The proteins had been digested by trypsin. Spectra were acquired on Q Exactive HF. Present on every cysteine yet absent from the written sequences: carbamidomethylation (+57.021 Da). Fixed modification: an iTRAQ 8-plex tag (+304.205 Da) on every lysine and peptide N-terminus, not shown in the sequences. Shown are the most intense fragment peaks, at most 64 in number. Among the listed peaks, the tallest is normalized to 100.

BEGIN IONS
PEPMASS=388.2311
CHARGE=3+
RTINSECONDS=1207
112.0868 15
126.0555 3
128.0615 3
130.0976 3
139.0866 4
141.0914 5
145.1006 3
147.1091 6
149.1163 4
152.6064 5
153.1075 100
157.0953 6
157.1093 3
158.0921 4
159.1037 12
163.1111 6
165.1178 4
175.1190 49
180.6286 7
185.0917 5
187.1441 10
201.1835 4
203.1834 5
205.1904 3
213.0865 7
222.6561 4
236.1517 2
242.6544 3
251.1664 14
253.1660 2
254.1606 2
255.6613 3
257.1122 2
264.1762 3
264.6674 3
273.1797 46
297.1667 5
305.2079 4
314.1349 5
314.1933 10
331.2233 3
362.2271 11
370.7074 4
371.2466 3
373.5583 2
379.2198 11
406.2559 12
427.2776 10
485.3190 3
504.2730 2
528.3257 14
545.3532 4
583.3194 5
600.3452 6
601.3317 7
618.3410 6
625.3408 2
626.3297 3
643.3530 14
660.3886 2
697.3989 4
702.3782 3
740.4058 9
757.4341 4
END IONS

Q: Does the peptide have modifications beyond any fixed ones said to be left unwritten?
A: None to report.

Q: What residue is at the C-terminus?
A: Arginine (R)

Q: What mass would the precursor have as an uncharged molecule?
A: First m/z − 1.00728, then × 3: 1161.671 Da.

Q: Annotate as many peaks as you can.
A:
mz,ion
112.0868,R-NH3 immonium
157.1093,y1-H2O
158.0921,y1-NH3
175.1190,y1
185.0917,int. PD-CO
213.0865,int. PD
222.6561,y3^2
264.1762,y4-H2O^2
264.6674,y4-NH3^2
273.1797,y4^2
314.1349,int. PDT
314.1933,y2-NH3
331.2233,y2
370.7074,y6-NH3^2
379.2198,y6^2
427.2776,y3-NH3
528.3257,y4-NH3
545.3532,y4
583.3194,int. PDTIR
618.3410,b3
643.3530,y5-NH3
740.4058,y6-NH3
757.4341,y6

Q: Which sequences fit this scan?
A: TPDTIRR - 99%

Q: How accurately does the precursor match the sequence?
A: Compared with the calculated m/z (388.2330), the error amounts to -5.0 ppm.

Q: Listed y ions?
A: y1, y2, y3, y4 and y6.

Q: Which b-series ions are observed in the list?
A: b3.

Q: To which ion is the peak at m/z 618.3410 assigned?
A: m/z 618.3410, ion b3, the first 3 residues (TPD), charge 1+.